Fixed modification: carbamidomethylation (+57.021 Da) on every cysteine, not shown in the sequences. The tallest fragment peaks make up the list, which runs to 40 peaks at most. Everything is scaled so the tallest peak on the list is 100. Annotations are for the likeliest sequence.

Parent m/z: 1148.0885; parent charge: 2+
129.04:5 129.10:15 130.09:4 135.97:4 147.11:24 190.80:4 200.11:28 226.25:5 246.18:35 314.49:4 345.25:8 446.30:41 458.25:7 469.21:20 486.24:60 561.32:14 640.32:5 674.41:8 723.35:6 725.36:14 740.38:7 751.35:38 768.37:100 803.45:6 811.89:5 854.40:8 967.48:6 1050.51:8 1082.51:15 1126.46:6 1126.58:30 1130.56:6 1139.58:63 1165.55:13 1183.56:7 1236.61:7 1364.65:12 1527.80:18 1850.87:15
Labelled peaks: 129.10 is y1-H2O, 130.09 is y1-NH3, 147.11 is y1, 200.11 is b1, 246.18 is y2, 345.25 is y3, 446.30 is y4, 458.25 is a5, 469.21 is b5-NH3, 486.24 is b5, 561.32 is y5, 640.32 is b7, 674.41 is y6, 740.38 is a8, 751.35 is b8-NH3, 768.37 is b8, 803.45 is y7, 1050.51 is b11, 1139.58 is parent-NH3++, 1236.61 is b13, 1527.80 is y14
Possible peptides:
  [+43.0058]-RGAGTPGQPGQVSQQELDTVVK (high)
Modifications: carbamylation on the N-terminus
Calculated monoisotopic mass: 2294.1615 Da
Precursor mass error: +0.4 ppm
Share of listed intensity explained: 76%
Bonds covered: 13 of 21
Protein: Protein ERGIC-53 (Lman1, Q9D0F3)
Neutral mass: 2294.162 Da
Order not shown by the fragments: G2-T5, P6-G7, P9-Q11, V12-S13

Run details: Species: Mus musculus. Conditions of this sample: strain: NIH3T3; material: cell lysate; extract: biotinylated 20(S)-hydroxycholesterol probe pulldown. The proteins underwent trypsin digestion. Tandem mass spectra were obtained by HCD.